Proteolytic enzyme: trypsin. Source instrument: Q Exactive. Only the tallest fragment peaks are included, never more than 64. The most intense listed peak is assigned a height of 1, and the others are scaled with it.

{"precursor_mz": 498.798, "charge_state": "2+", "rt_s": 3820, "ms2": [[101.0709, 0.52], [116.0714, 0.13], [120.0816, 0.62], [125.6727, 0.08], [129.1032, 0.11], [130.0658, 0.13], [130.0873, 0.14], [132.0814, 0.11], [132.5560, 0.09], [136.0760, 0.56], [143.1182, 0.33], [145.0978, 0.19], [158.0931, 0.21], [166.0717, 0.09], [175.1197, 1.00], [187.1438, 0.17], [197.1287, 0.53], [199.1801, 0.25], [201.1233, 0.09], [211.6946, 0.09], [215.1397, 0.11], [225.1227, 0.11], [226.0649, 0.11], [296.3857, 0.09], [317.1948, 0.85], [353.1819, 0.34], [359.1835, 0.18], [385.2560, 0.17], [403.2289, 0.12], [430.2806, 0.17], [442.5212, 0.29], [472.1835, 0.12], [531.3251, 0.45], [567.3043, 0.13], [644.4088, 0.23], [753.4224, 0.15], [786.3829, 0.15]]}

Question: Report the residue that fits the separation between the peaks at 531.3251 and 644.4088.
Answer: The distance between the peaks is 113.0837, which fits the residue mass of leucine or isoleucine (L/I), 113.0841.

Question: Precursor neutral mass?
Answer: First m/z − 1.00728, then × 2: 995.581 Da.

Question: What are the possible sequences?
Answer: (pyro)-QLQLTLAAR
ID confidence: 99%

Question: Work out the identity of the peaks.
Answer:
  175.1197 y1
  317.1948 y3
  197.1287 a2
  101.0709 immonium Q
  531.3251 y5
  353.1819 b3
  644.4088 y6
  158.0931 y1-17
  187.1438 internal LT-28
  430.2806 y4
  567.3043 b5
  225.1227 b2
  215.1397 internal LT

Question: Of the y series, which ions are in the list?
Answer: y1, y3, y4, y5 and y6.

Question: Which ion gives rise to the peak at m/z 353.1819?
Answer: The peak at m/z 353.1819 is assigned to b3, which represents the first 3 residues (QLQ), charge 1+.

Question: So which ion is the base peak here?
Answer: m/z 175.1197, ion y1, the last residue (R), charge 1+.

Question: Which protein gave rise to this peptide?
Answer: Tetratricopeptide repeat protein (HMPREF9195_00901, A0AA87NS84, Treponema medium), residues 95 to 103.